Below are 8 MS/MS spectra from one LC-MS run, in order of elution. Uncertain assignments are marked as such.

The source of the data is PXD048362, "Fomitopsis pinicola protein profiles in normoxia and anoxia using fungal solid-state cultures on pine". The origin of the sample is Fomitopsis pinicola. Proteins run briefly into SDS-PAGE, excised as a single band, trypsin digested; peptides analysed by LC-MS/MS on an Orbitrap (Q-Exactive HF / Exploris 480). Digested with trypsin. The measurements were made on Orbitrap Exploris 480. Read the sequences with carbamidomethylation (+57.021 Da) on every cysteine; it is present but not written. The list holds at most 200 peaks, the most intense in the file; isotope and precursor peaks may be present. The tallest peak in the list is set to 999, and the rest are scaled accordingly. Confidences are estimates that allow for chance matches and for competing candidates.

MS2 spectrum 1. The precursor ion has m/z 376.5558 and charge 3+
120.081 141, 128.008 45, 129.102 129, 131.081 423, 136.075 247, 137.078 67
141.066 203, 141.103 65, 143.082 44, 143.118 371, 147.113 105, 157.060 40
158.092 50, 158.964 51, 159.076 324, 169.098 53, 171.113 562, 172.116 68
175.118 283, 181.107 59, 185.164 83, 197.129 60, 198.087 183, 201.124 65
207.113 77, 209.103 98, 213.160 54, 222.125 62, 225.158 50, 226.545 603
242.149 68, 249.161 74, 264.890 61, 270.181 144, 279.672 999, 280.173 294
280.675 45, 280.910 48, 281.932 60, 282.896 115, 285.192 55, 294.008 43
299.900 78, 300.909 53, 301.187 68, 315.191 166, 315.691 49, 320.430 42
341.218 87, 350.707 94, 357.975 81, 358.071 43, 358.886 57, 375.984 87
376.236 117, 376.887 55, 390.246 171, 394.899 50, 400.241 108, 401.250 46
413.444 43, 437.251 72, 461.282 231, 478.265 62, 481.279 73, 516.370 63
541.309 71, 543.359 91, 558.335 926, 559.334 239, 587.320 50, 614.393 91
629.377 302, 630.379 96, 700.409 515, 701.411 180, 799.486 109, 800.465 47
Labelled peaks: {"131.081": "a2", "141.066": "b2-18", "141.103": "int AP-28", "143.082": "int AA", "143.118": "int GL-28", "158.092": "y1-17", "159.076": "b2", "169.098": "int AP", "171.113": "int GL", "172.116": "int GL 13C", "175.118": "y1", "185.164": "int LV-28", "198.087": "b3-18", "213.160": "int LV", "242.149": "int VAA", "270.181": "int GLV", "279.672": "y5^2", "280.173": "y5^2 13C", "280.675": "y5^2 13C2", "315.191": "y6^2", "315.691": "y6^2 13C", "341.218": "int GLVA", "350.707": "y7^2", "390.246": "y3", "400.241": "y8^2", "461.282": "y4", "481.279": "b6-18", "541.309": "y5-17", "558.335": "y5", "559.334": "y5 13C", "629.377": "y6", "630.379": "y6 13C", "700.409": "y7", "701.411": "y7 13C", "799.486": "y8"}
Assignment: GTGLVAAPASKR, probability 0.99
Calculated mass: 1126.6459 Da
Intensity explained: 68%
Bond coverage: 8 of 11
Precursor neutral mass: 1126.646 Da

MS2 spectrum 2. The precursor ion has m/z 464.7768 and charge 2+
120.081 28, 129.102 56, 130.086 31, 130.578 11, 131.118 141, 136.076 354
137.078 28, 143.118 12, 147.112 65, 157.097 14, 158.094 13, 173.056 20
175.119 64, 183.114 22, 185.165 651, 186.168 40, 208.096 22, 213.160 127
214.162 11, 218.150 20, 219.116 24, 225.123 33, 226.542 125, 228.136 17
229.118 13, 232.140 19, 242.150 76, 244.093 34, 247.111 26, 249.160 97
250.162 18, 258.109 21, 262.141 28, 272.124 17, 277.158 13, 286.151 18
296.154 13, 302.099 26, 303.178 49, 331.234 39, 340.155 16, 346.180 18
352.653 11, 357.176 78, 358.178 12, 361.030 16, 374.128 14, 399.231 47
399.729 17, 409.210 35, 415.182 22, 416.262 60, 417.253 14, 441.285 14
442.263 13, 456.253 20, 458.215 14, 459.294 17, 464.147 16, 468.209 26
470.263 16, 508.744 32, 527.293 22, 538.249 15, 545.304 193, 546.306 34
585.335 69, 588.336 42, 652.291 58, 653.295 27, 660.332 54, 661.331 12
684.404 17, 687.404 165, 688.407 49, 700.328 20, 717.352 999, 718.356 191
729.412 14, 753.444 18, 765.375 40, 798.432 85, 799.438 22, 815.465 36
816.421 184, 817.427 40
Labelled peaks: {"129.102": "y1-18", "130.086": "y1-17", "147.112": "y1", "218.150": "y2", "225.123": "b2-17", "242.150": "b2", "331.234": "y3", "399.231": "y7-18^2", "399.729": "y7-18^2 13C", "441.285": "y4-18", "442.263": "y4-17", "459.294": "y4", "470.263": "b4", "588.336": "y5", "687.404": "y6", "688.407": "y6 13C", "798.432": "y7-17", "799.438": "y7-17 13C", "815.465": "y7"}
Assignment: LQVEQLAK, probability 0.90
Calculated mass: 927.5389 Da
Intensity explained: 16%
Bond coverage: 7 of 7
Precursor neutral mass: 927.539 Da
Further peaks fit a co-eluting peptide: LVGDELAGR, charge 2, m/z 465.26; its peaks: y1 175.119, b2 213.160, y2 232.140, y3 303.178, y4 416.262, y5 545.304, y6 660.332, y7 717.352, y8 816.421

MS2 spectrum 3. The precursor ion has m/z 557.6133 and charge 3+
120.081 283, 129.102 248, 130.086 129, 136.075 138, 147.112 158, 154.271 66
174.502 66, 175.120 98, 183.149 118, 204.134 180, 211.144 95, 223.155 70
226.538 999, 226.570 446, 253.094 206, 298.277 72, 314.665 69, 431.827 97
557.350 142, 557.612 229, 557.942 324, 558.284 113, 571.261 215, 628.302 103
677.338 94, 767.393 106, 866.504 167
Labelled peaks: {"120.081": "imm F", "129.102": "y1-18", "130.086": "y1-17", "147.112": "y1", "204.134": "y2", "253.094": "b2", "314.665": "y6-17^2", "557.612": "p^3", "557.942": "p^3 13C", "571.261": "b9^2", "677.338": "b11^2", "767.393": "y13^2"}
Assignment: HDNFENIRDIVNGK, probability 0.90
Calculated mass: 1669.8172 Da
Intensity explained: 45%
Bond coverage: 6 of 13
Precursor neutral mass: 1669.818 Da

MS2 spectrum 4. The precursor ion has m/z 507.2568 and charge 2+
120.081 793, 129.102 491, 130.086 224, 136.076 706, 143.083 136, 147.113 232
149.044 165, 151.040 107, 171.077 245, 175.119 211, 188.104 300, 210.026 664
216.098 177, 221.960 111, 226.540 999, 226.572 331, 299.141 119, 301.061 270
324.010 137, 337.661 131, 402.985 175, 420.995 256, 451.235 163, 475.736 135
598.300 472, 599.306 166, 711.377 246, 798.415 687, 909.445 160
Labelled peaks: {"120.081": "imm F", "175.119": "y1", "188.104": "a2", "216.098": "b2", "451.235": "y3", "598.300": "y4", "599.306": "y4 13C", "711.377": "y5", "798.415": "y6"}
Assignment: NTSLFFER, probability 0.99
Calculated mass: 1012.4978 Da
Intensity explained: 36%
Bond coverage: 5 of 7
Precursor neutral mass: 1012.499 Da

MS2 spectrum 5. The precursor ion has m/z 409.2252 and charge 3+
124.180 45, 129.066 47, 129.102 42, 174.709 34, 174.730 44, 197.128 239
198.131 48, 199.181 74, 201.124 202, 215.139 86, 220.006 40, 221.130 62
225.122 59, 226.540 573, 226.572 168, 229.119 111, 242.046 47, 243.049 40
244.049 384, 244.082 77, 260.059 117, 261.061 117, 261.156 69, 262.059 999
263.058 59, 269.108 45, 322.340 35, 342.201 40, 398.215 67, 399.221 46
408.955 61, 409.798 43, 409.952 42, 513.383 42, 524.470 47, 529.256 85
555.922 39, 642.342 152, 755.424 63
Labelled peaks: {"129.102": "y1-18", "215.139": "a2", "225.122": "b2-18", "261.156": "y2", "398.215": "y3", "529.256": "y4", "642.342": "y5", "755.424": "y6"}
Assignment: ELDLLLMHNK, probability 0.90
Calculated mass: 1224.6536 Da
Intensity explained: 14%
Bond coverage: 5 of 9
Precursor neutral mass: 1224.654 Da

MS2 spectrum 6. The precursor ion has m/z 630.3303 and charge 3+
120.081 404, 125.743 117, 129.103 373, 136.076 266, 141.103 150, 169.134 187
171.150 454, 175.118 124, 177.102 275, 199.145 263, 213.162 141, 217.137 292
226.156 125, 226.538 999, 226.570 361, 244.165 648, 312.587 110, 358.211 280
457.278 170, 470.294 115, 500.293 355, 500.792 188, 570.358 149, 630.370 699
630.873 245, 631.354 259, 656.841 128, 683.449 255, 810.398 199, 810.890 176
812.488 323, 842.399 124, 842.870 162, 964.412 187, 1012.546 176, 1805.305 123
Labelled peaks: {"129.103": "y1-18", "217.137": "a2", "226.156": "y2-18", "244.165": "y2", "358.211": "y3", "457.278": "y4", "570.358": "y5", "656.841": "y11-18^2", "683.449": "y6", "812.488": "y7", "964.412": "b8"}
Assignment: IMEKGEM[Oxidation]ELEIIVNPK, probability 0.65; or IM[Oxidation]EKGEMELEIIVNPK, probability 0.25
Precursor neutral mass: 1887.969 Da

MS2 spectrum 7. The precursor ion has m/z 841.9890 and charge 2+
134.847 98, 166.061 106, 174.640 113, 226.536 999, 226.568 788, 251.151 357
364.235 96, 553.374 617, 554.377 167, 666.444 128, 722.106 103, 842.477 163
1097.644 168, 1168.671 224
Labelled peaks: {"553.374": "y5", "554.377": "y5 13C", "666.444": "y6", "1097.644": "y11", "1168.671": "y12"}
Assignment: ISSQVASSASVLPPVLK, probability 0.90
Calculated mass: 1681.9614 Da
Intensity explained: 32%
Bond coverage: 4 of 16
Precursor neutral mass: 1681.963 Da

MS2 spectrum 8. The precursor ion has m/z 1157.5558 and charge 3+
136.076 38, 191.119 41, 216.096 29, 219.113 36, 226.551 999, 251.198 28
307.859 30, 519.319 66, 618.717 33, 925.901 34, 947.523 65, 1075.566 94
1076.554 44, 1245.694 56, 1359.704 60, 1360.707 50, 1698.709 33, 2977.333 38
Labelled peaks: {"136.076": "imm Y", "191.119": "a2", "219.113": "b2", "519.319": "y5", "947.523": "y9", "1075.566": "y10", "1245.694": "y12", "1359.704": "y13", "1360.707": "y13 13C"}
Assignment: AFESFSEDPHLSGTMAAAYVNGLQSQNVASTIK, probability 0.60
Precursor neutral mass: 3469.646 Da